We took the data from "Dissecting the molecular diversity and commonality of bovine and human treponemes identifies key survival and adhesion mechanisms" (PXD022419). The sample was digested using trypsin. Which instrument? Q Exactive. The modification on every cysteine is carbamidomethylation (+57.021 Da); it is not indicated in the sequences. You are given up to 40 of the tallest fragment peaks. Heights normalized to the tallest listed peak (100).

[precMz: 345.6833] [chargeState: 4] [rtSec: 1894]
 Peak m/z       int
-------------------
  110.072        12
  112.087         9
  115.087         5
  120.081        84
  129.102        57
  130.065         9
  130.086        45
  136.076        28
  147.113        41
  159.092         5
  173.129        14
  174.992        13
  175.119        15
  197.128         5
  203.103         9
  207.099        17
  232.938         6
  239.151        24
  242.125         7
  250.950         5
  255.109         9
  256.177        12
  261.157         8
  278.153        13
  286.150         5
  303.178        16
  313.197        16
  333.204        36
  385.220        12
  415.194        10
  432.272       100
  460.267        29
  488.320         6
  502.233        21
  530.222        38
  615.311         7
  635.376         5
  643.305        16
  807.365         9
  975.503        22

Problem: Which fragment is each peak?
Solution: 147.113 is y1, 278.153 is y2, 807.365 is y6, 256.177 is b2, 313.197 is b3, 460.267 is b4, 129.102 is y1-H2O, 130.086 is y1-NH3, 239.151 is b2-NH3, 120.081 is b2-NH3²⁺, 432.272 is a4, 385.220 is int(IDR), 415.194 is int(REE), 530.222 is int(DREE), 112.087 is R-NH3 immonium

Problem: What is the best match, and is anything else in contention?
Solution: VRGFIDREEMK
Confidence in the match: secure
Alternative assignments: none

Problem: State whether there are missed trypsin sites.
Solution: 2, located after R2 and R7.

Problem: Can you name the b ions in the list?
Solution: b2, b3 and b4.

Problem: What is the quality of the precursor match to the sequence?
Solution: The computed m/z is 345.6830; the error is therefore +1.0 ppm.

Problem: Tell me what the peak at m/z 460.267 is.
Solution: The peak at m/z 460.267 is assigned to b4, which represents the first 4 residues (VRGF), charge 1+.